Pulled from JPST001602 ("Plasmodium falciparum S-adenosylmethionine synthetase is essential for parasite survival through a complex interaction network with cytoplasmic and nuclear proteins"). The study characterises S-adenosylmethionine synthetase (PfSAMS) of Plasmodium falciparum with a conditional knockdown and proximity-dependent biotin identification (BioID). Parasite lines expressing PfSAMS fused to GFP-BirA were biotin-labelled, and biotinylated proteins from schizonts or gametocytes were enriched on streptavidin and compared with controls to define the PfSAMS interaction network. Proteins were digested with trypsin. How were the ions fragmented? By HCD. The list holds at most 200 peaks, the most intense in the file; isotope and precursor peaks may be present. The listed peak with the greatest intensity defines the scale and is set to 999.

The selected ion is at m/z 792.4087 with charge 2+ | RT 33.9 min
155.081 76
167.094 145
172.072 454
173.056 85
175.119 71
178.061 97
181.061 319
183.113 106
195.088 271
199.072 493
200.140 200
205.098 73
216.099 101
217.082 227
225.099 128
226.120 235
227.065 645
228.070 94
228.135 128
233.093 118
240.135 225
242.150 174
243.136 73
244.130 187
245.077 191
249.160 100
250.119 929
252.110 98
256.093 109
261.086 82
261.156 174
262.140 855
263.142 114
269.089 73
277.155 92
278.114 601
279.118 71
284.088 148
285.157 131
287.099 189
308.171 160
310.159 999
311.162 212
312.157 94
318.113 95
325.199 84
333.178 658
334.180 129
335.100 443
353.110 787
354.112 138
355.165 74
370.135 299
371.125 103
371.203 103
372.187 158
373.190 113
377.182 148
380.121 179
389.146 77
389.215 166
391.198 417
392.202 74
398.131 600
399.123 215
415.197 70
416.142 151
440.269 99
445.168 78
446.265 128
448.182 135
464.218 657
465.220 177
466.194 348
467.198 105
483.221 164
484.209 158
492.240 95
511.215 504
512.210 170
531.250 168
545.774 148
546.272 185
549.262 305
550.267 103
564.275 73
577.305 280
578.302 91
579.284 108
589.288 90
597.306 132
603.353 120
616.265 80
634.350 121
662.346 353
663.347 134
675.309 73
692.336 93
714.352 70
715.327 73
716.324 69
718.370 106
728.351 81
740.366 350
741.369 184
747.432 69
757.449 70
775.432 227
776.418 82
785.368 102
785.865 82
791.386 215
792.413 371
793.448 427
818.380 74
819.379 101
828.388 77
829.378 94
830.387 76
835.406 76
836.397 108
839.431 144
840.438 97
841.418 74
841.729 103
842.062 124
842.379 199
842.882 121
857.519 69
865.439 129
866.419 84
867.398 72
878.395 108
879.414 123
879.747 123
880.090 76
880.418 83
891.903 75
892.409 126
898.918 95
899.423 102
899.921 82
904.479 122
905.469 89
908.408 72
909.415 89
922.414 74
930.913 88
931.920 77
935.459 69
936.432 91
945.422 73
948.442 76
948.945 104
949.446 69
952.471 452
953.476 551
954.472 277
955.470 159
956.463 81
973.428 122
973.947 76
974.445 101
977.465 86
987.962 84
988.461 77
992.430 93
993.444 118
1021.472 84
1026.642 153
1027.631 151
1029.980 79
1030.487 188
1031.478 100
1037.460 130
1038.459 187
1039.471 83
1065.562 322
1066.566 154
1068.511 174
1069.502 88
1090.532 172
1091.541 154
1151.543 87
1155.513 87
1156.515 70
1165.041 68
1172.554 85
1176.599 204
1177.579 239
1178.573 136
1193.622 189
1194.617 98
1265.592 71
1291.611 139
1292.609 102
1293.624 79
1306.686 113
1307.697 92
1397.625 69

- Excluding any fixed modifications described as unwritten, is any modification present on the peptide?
  No modifications to list.

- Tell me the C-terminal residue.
  K (lysine).

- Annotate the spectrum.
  [(261.156, "y_2"), (389.215, "y_3"), (603.353, "y_5"), (718.370, "y_6"), (865.439, "y_7"), (952.471, "y_8"), (1065.562, "y_9"), (1193.622, "y_10"), (597.306, "y_10^2"), (1306.686, "y_11"), (278.114, "b_2"), (391.198, "b_3"), (244.130, "y_2-NH3"), (371.203, "y_3-H2O"), (372.187, "y_3-NH3"), (935.459, "y_8-NH3"), (1176.599, "y_10-NH3"), (261.086, "b_2-NH3"), (1177.579, "b_10-H2O"), (250.119, "a_2"), (792.413, "prec^2"), (279.118, "b_2 isotope"), (392.202, "b_3 isotope"), (1066.566, "y_9 isotope"), (1178.573, "b_10-H2O isotope"), (1194.617, "y_10 isotope"), (1307.697, "y_11 isotope")]

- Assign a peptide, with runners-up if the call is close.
  NYLQLSFDTIQNK
Match confidence: 0.99
Lower-ranked matches: -